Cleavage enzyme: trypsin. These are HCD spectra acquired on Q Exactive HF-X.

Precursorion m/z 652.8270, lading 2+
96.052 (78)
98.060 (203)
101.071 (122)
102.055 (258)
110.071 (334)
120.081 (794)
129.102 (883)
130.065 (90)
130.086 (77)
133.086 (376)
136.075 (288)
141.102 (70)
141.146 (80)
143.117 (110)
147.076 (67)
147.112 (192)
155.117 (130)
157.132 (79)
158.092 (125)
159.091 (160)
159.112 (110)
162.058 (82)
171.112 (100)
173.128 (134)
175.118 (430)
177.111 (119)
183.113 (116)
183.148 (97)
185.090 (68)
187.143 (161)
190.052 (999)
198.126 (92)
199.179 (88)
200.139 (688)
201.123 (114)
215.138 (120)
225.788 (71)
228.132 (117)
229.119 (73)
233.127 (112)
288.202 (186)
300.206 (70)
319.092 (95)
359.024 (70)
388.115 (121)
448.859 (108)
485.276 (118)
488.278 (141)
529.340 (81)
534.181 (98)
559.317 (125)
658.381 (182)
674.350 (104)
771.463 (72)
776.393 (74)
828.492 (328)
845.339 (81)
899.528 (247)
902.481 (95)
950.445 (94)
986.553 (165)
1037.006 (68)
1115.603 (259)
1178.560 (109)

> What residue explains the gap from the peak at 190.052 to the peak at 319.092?
Gap 129.040: glutamate (E), residue mass 129.043.

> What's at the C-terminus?
Arginine [R].

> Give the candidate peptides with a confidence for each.
[Acetyl]-M[Oxidation]ESAGLEQLLR (prob. 0.99)

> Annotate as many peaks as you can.
175.118 (y1), 288.202 (y2), 529.340 (y4), 658.381 (y5), 771.463 (y6), 828.492 (y7), 899.528 (y8), 986.553 (y9), 1115.603 (y10), 190.052 (b1), 319.092 (b2), 534.181 (b5), 158.092 (y1-NH3), 485.276 (y9-NH3^2), 388.115 (b3-H2O), 162.058 (a1), 101.071 (Q immonium), 102.055 (E immonium)